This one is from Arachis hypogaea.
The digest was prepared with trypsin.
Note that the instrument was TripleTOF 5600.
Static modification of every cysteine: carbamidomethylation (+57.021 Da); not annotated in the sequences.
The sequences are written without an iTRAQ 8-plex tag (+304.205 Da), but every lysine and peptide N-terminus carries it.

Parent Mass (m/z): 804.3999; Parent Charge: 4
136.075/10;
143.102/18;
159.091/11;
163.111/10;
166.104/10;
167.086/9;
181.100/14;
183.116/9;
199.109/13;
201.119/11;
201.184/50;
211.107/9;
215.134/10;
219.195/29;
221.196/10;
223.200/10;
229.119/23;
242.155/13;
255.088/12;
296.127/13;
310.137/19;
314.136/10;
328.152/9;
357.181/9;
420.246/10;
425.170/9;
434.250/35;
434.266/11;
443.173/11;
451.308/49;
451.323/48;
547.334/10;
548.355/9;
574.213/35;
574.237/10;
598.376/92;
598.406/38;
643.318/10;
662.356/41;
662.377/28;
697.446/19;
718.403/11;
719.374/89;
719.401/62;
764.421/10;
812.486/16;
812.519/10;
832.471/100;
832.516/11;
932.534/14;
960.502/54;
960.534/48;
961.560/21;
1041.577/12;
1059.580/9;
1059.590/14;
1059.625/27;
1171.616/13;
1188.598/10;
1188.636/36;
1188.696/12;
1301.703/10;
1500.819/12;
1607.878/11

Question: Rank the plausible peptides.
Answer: ELDGIQVELQATDPTEMDLDVFK, firm

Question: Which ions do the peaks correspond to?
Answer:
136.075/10 ?;
143.102/18 ?;
159.091/11 ?;
163.111/10 ?;
166.104/10 ?;
167.086/9 ?;
181.100/14 ?;
183.116/9 ?;
199.109/13 ?;
201.119/11 ?;
201.184/50 ?;
211.107/9 ?;
215.134/10 ?;
219.195/29 ?;
221.196/10 ?;
223.200/10 ?;
229.119/23 ?;
242.155/13 ?;
255.088/12 ?;
296.127/13 int(TDP-H2O);
310.137/19 int(PTE-H2O);
314.136/10 int(TDP);
328.152/9 int(PTE);
357.181/9 int(QVE);
420.246/10 ?;
425.170/9 ?;
434.250/35 b1;
434.266/11 ?;
443.173/11 int(DPTE);
451.308/49 ?;
451.323/48 y1;
547.334/10 b2;
548.355/9 ?;
574.213/35 int(PTEMD);
574.237/10 ?;
598.376/92 y2;
598.406/38 ?;
643.318/10 ?;
662.356/41 ?;
662.377/28 b3;
697.446/19 y3;
718.403/11 ?;
719.374/89 ?;
719.401/62 b4;
764.421/10 ?;
812.486/16 y4;
812.519/10 ?;
832.471/100 b5;
832.516/11 ?;
932.534/14 a6;
960.502/54 ?;
960.534/48 b6;
961.560/21 ?;
1041.577/12 b7-H2O;
1059.580/9 ?;
1059.590/14 b7;
1059.625/27 ?;
1171.616/13 y7;
1188.598/10 ?;
1188.636/36 b8;
1188.696/12 ?;
1301.703/10 b9;
1500.819/12 b11;
1607.878/11 ?

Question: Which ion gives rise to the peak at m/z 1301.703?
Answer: The peak at m/z 1301.703 is b9: the first 9 residues (ELDGIQVEL), charge 1+.